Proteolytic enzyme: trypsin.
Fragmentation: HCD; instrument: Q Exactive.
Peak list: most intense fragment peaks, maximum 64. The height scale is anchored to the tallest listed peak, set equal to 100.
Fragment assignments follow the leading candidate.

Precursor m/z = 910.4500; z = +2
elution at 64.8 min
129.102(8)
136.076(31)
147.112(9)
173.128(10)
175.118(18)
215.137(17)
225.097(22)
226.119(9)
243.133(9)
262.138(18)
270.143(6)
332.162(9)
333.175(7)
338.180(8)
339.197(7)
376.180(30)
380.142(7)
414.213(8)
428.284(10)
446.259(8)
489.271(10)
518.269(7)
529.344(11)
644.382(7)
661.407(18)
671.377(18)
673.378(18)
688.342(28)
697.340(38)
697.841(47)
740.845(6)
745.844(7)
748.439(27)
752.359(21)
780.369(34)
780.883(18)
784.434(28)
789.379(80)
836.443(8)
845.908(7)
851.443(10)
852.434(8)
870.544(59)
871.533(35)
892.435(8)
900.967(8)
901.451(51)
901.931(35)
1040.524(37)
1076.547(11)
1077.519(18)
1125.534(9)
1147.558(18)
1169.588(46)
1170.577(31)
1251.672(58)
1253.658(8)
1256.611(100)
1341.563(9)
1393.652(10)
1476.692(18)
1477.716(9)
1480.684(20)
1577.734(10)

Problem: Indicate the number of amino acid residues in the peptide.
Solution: Residues: 15.

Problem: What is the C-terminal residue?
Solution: Arginine, i.e. R.

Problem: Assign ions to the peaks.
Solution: 175.118 [y1 +R], 338.180 [y2 +Y], 661.407 [y5 +PLL], 748.439 [y6 +S], 1040.524 [y8 +EY], 1169.588 [y9 +E], 1256.611 [y10 +S], 1393.652 [y11 +H], 697.340 [y11(2+)], 1480.684 [y12 +S], 740.845 [y12(2+)], 1577.734 [y13 +P], 789.379 [y13(2+)], 845.908 [y14(2+) +L], 243.133 [b2 +EL], 644.382 [y5-NH3], 688.342 [y11-H2O(2+)], 780.369 [y13-H2O(2+)], 780.883 [y13-NH3(2+)], 215.137 [a2], 901.451 [precursor-H2O(2+)], 901.931 [precursor-NH3(2+)], 225.097 [internal-SH], 380.142 [internal-EYS], 136.076 [immonium Y], 697.841 [y11(2+)+i]

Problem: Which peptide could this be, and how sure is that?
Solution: ELPSHSEEYSPLLYR
Estimated probability: 0.90
Other possibilities: nothing close

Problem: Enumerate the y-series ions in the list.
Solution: y1, y2, y5, y6, y8, y9, y10, y11, y12, y13 and y14.

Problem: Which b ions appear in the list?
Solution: b2.